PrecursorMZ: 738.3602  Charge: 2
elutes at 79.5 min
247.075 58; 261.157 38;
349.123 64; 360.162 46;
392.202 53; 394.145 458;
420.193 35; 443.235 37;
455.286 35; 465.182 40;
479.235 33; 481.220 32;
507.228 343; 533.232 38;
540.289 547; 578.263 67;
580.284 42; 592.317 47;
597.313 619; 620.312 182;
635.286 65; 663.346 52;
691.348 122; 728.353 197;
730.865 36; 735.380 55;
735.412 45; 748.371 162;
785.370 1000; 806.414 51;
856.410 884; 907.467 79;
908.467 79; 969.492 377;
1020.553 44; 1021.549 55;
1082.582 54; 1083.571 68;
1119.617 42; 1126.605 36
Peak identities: 247.075 [b2], 392.202 [MFL internal], 394.145 [b3], 420.193 [y10-NH3^2+], 443.235 [y5], 479.235 [a4], 507.228 [b4], 540.289 [y6], 580.284 [y7-NH3], 592.317 [a5], 597.313 [y7], 620.312 [b5], 691.348 [b6], 728.353 [y8], 748.371 [b7], 785.370 [y9], 856.410 [y10], 969.492 [y11], 1082.582 [y12]
Top hit: DMFLLAGMGPPGGGR
P(correct): 0.99
Chemical formula: C64H102N18O18S2
Precursor error: -0.2 ppm
Cleavages seen: 9 of 14
Residues the ladder does not order: D1-M2, P11-R15
Apparently also in the isolation window: EIIVLTAFNAVER/2 at m/z 737.92, with 455.286 [b4], 735.380 [y6], 806.414 [y7], 907.467 [y8], 1020.553 [y9], 1119.617 [y10]

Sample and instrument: Species sampled: Adineta vaga. The peptides result from digestion with trypsin. Instrument | timsTOF Pro.